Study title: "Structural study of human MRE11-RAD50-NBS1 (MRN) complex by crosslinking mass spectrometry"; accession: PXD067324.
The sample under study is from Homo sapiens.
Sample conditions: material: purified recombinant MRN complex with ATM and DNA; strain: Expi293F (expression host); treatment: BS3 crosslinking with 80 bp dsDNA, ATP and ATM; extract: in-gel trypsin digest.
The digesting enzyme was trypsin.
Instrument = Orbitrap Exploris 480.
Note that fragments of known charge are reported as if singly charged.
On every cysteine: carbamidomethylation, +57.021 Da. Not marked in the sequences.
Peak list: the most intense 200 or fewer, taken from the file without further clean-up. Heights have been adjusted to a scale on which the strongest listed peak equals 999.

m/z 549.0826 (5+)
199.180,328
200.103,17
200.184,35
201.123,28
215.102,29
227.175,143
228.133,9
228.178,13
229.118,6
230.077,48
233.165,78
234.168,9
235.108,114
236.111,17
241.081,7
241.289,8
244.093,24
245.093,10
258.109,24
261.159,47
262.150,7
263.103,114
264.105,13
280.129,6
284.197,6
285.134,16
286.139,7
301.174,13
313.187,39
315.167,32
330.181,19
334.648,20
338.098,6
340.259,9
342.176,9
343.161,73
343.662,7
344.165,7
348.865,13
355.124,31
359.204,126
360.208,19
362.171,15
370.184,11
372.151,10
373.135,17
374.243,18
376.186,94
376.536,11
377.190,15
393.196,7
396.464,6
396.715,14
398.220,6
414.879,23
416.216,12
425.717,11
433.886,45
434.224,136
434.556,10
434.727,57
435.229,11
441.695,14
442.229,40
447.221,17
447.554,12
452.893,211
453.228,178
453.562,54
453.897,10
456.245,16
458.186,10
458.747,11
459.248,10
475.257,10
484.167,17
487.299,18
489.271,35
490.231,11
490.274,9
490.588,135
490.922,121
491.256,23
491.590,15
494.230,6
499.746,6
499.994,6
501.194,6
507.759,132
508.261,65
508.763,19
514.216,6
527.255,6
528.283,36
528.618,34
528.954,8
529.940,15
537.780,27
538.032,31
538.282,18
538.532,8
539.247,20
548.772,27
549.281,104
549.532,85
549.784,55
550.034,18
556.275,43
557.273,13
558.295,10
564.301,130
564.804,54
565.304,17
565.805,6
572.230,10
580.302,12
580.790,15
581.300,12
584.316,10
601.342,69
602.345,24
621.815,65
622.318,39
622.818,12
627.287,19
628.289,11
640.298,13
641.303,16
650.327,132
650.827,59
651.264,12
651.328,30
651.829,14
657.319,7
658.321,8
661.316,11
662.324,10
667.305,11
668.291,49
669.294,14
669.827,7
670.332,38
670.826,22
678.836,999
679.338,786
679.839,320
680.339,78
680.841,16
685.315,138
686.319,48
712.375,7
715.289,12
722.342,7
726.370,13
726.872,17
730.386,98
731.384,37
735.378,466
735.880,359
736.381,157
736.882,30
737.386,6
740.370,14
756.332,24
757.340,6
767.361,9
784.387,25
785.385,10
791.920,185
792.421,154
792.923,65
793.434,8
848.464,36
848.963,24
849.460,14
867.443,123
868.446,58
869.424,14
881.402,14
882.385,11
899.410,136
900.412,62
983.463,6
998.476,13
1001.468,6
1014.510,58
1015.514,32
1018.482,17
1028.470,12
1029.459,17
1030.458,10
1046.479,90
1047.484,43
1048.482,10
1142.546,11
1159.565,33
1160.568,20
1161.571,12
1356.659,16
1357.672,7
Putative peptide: LAQENEVDFILLGGDLFHENKPSR
Probability: 99%
Formula: C122H189N33O39
Calculated mass: 2740.3820 Da
Explained intensity: 89%
Cleavages seen: 20 of 23
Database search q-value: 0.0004
Observed mass: 2740.377 Da
Residues whose order the peaks leave open: L1-Q3, S23-R24
Assignments: internal IL-28 at 199.180 | internal AQ at 200.103 | internal IL-28 13C at 200.184 | internal EV-28 at 201.123 | internal VD at 215.102 | internal IL at 227.175 | internal LGG at 228.133 | internal IL 13C at 228.178 | internal EV at 229.118 | internal GGD at 230.077 | internal FI-28 at 233.165 | internal FI-28 13C at 234.168 | internal DF-28 at 235.108 | internal DF-28 13C at 236.111 | internal EN at 244.093 | internal QE at 258.109 | internal FI at 261.159 | y2 at 262.150 | internal DF at 263.103 | internal DF 13C at 264.105 | internal LLG at 284.197 | internal FH at 285.134 | internal GDL at 286.139 | y5^2 at 301.174 | b3 at 313.187 | internal ILL at 340.259 | y3-17 at 342.176 | internal NEV at 343.161 | internal NEV 13C at 344.165 | internal ENE-18 at 355.124 | y3 at 359.204 | y3 13C at 360.208 | internal VDF at 362.171 | internal QEN at 372.151 | internal ENE at 373.135 | internal FIL at 374.243 | internal DFI at 376.186 | y9^3 at 376.536 | internal DFI 13C at 377.190 | internal LFH at 398.220 | y10^3 at 414.879 | y11^3 at 433.886 | y7^2 at 434.224 | y7^2 13C at 434.727 | y7^2 13C2 at 435.229 | b4 at 442.229 | y12^3 at 452.893 | y12^3 13C at 453.228 | y12^3 13C2 at 453.562 | y12^3 13C3 at 453.897 | internal NEVD at 458.186 | internal VDFI at 475.257 | y4 at 487.299 | internal DFIL at 489.271 | internal DFIL 13C at 490.274 | y13^3 at 490.588 | y13^3 13C at 490.922 | y13^3 13C2 at 491.256 | y13^3 13C3 at 491.590 | internal QENE at 501.194 | y8^2 at 507.759 | y8^2 13C at 508.261 | y8^2 13C2 at 508.763 | y14^3 at 528.283 | y14^3 13C at 528.618 | y14^3 13C2 at 528.954 | b5-17 at 539.247 | b5 at 556.275 | b5 13C at 557.273 | y9^2 at 564.301 | y9^2 13C at 564.804 | y9^2 13C2 at 565.304 | y9^2 13C3 at 565.805 | y5-17 at 584.316 | y5 at 601.342 | y5 13C at 602.345 | y10^2 at 621.815 | y10^2 13C at 622.318 | y10^2 13C2 at 622.818 | y11^2 at 650.327 | y11^2 13C at 650.827 | y11^2 13C2 at 651.328 | y11^2 13C3 at 651.829 | a6 at 657.319 | b6-18 at 667.305 | b6-17 at 668.291 | b6-17 13C at 669.294 | y12-18^2 at 669.827 | y12^2 at 678.836 | y12^2 13C at 679.338 | y12^2 13C2 at 679.839 | y12^2 13C3 at 680.339 | b6 at 685.315 | b6 13C at 686.319 | y6-18 at 712.375 | y13-18^2 at 726.370 | y13-17^2 at 726.872 | y6 at 730.386 | y6 13C at 731.384 | y13^2 at 735.378 | y13^2 13C at 735.880 | y13^2 13C2 at 736.381 | y13^2 13C3 at 736.882 | b7-17 at 767.361 | b7 at 784.387 | b7 13C at 785.385 | y14^2 at 791.920 | y14^2 13C at 792.421 | y14^2 13C2 at 792.923 | y15^2 at 848.464 | y15^2 13C at 848.963 | y15^2 13C2 at 849.460 | y7 at 867.443 | y7 13C at 868.446 | b8-18 at 881.402 | b8-17 at 882.385 | b8 at 899.410 | b8 13C at 900.412 | y8 at 1014.510 | y8 13C at 1015.514 | a9 at 1018.482 | b9-18 at 1028.470 | b9-17 at 1029.459 | b9-17 13C at 1030.458 | b9 at 1046.479 | b9 13C at 1047.484 | b9 13C2 at 1048.482 | b10-17 at 1142.546 | b10 at 1159.565 | b10 13C at 1160.568 | b10 13C2 at 1161.571 | y12 at 1356.659 | y12 13C at 1357.672